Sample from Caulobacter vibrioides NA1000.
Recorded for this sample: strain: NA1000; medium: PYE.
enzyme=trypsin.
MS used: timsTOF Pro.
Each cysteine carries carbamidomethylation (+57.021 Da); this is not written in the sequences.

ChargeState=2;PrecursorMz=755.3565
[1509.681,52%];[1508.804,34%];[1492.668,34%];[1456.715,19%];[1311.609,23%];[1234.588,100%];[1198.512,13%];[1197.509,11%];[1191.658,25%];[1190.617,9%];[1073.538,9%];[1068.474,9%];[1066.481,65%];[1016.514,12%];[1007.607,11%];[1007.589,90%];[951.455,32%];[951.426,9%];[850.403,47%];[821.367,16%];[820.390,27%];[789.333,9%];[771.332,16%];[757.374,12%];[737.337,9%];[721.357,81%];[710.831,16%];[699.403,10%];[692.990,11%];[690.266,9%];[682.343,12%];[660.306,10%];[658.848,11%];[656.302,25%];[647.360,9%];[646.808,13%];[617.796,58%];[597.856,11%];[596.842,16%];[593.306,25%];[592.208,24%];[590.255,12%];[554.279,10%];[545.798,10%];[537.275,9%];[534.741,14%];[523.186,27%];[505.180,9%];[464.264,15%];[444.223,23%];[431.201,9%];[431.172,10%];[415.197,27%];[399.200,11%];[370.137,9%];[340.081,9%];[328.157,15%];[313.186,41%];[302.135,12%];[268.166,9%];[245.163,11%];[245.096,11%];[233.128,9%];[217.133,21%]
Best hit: AQLMDTEGAEFAAR
Estimated confidence: very high, 99%
Elemental formula: C63H100N18O23S
Theoretical neutral mass: 1508.6929 Da
Error: +3.6 ppm
Backbone bonds with an ion: 7 of 13
Source protein: Enoyl-CoA hydratase (CCNA_00401, A0A0H3C585)
Taxon: Caulobacter vibrioides
Neutral mass: 1508.698 Da
Specificity: one end was not made by the enzyme
Residues the ladder does not order: A1-L3, G8-A9, F11-R14
Peak annotations: 464.264 y4 | 593.306 y5 | 721.357 y7 | 850.403 y8 | 951.455 y9 | 1066.481 y10 | 1197.509 y11 | 313.186 b3 | 444.223 b4 | 660.306 b6 | 789.333 b7 | 590.255 y11-H2O++ | 646.808 y12-H2O++ | 710.831 y13-H2O++ | 771.332 b7-H2O | 1198.512 y11 13C